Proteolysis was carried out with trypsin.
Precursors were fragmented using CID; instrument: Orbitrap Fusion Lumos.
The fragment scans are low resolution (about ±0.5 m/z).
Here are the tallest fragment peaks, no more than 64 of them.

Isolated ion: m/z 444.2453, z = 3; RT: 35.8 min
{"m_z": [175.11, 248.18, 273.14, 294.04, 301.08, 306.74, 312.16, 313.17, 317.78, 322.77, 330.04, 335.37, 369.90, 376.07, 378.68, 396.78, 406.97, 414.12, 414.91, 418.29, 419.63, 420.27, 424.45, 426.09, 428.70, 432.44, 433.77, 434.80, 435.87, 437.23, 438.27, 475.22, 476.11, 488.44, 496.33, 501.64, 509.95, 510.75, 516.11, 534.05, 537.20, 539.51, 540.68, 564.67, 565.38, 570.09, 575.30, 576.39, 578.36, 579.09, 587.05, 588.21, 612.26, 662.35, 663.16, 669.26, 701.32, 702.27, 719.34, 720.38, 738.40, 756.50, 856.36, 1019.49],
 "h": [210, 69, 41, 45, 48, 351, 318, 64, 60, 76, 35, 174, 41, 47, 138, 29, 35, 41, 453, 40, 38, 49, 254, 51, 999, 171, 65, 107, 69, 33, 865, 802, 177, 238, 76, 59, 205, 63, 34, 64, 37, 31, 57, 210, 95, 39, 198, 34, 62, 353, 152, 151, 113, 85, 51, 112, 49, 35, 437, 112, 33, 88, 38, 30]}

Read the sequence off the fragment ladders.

In neutral form, the 3+ precursor at m/z 444.2453 has a mass of 1329.714 Da.

y series from the C-terminal end, starting value H2O + H+ (19.018):
y1 175.11: +156.09 = R
y2 312.16: +137.05 = H
y3 475.22: +163.06 = Y
y4 612.26: +137.04 = H
y5 669.26: +57.00 = G
The gap from the last y ion to the whole peptide (MH+) is 661.46, which corresponds to a gap that this step does not resolve

b ions read from the N-terminal end; the starting point is a proton (1.007):
b? 575.30: +574.29 = a gap that this step does not resolve
b? 662.35: +87.05 = S
b? 719.34: +56.99 = G
b? 1019.49: +300.15 = a gap that fits H + Y, or N + W (order open)
From the last b ion to the whole peptide (MH+, less water): 293.22 = a gap that fits H + R (order open)

What the steps support is [574.29 Da]SGHYHR; they leave the rest open.

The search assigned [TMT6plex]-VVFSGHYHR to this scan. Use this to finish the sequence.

574.29: [TMT6plex]-VVF, 574.368 by calculation
Calculated mass 1329.714 Da; observed 1329.714 Da.

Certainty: 99%
Ion assignments: y1 at 175.11, y2 at 312.16, y3 at 475.22, y4 at 612.26, y4^2 at 306.74, y5 at 669.26, y5^2 at 335.37, y6^2 at 378.68, b3 at 575.30, b4 at 662.35, b5 at 719.34, b6^2 at 428.70, b7 at 1019.49, b8^2 at 579.09, precursor-18^3 at 438.27, y3 13C at 476.11, b3 13C at 576.39, b5 13C at 720.38